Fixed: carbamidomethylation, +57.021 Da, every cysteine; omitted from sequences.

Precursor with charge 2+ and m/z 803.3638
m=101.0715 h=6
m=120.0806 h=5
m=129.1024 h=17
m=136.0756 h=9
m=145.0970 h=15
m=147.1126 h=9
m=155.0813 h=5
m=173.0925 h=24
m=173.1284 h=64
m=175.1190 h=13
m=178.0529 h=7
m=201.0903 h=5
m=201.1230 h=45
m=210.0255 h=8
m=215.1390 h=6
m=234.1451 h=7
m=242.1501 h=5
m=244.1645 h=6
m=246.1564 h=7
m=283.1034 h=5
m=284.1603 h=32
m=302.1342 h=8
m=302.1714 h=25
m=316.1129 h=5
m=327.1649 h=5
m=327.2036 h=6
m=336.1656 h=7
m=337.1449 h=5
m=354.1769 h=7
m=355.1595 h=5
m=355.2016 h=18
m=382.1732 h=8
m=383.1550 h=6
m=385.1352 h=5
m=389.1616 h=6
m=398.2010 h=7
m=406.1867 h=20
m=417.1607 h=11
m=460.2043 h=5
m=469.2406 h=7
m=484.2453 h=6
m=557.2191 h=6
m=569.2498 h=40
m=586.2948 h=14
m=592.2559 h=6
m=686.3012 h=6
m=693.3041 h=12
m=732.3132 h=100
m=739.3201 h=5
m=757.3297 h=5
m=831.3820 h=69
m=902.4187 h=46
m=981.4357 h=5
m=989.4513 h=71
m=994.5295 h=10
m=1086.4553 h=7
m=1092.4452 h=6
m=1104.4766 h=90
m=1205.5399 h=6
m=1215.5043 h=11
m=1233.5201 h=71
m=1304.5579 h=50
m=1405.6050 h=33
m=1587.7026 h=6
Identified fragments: none
Matches: not identified
Neutral mass: 1604.713 Da

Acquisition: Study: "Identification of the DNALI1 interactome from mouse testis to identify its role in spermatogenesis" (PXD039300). Origin (species): Mus musculus. Experimental condition: material: testis; genotype: wild type; treatment: anti-DNALI1 immunoprecipitation; extract: anti-DNALI1 immunoprecipitate; method: Orbitrap Fusion HCD DDA. Proteolysis: trypsin. Note that fragments of known charge are reported as if singly charged.